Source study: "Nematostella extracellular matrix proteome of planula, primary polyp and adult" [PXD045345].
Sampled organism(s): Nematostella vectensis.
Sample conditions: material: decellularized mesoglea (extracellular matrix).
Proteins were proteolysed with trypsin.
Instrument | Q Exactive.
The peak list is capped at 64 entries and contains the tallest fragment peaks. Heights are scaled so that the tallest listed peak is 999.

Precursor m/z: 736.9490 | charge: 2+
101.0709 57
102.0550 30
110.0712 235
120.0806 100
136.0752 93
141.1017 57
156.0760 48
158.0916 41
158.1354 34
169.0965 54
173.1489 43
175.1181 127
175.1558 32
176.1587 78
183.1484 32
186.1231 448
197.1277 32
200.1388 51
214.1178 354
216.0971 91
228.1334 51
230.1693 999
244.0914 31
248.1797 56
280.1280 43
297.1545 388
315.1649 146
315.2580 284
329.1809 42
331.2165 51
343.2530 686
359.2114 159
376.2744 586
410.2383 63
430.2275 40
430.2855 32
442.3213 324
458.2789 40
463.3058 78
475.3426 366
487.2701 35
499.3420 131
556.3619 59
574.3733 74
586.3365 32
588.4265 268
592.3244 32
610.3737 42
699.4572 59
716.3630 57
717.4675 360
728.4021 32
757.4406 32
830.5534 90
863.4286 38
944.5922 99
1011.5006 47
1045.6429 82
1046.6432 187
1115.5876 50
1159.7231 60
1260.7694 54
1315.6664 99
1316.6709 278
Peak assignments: 102.0550 is immonium E, 186.1231 is a2+, 214.1178 is b2+, 230.1693 is cleaved tag, 297.1545 is b3-H2O+, 315.1649 is b3+, 329.1809 is int LTN, 376.2744 is y1+, 410.2383 is b4-H2O+, 430.2275 is int TLTN, 475.3426 is y2+, 588.4265 is y3+, 699.4572 is y4-H2O+, 717.4675 is y4+, 830.5534 is y5+, 944.5922 is y6+, 1045.6429 is y7+
Peptide: NVTLTNIELVK[+229.1629]
Estimated confidence: high
Next best: -
Chemical formula: C63[13C]4H118N15[15N]O20
Theoretical neutral mass: 1471.8813 Da
Taxon: Nematostella vectensis
Neutral mass: 1471.883 Da
Stretches of unproven order: N1-V2